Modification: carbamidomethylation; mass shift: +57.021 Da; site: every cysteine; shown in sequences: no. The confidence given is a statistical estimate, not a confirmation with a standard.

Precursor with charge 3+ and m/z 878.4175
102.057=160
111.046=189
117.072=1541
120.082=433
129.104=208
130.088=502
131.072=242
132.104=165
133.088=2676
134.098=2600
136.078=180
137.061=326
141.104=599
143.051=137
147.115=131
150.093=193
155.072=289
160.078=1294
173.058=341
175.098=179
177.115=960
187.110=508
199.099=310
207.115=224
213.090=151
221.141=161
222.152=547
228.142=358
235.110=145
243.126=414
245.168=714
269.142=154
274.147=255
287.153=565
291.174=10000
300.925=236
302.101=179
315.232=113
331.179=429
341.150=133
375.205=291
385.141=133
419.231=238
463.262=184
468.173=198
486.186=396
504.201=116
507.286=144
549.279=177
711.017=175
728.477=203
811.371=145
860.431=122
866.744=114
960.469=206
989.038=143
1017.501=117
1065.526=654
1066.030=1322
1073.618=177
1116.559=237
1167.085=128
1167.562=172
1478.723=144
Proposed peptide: GDETTPNEAGLAFYDKIFDECLK, 90%
Elemental formula: C116H173N27O41S | Calculated monoisotopic mass: 2632.2003 Da | Explained intensity: 15% | Backbone bonds with an ion: 6 of 22 | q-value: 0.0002 | Taxon: Carnobacterium maltaromaticum | Order taken from the database: G1-D2, P6-I17, F18-D19, E20-L22
Interpreted peaks: 102.057 imm E | 120.082 imm F | 129.104 y1-H2O | 130.088 y1-NH3 | 136.078 imm Y | 147.115 y1 | 173.058 b2 | 302.101 b3 | 385.141 b4-H2O | 486.186 b5-H2O | 504.201 b5 | 549.279 y4 | 811.371 y6 | 1065.526 y18²⁺ | 1066.030 y18²⁺ iso1

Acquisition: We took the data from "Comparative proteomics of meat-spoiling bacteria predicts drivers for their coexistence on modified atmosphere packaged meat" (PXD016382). Sample details: material: bacterial cells; medium: meat simulation medium; time: exponential growth phase. The protease here was trypsin. MS2 spectra: HCD, acquired on Q Exactive HF-X.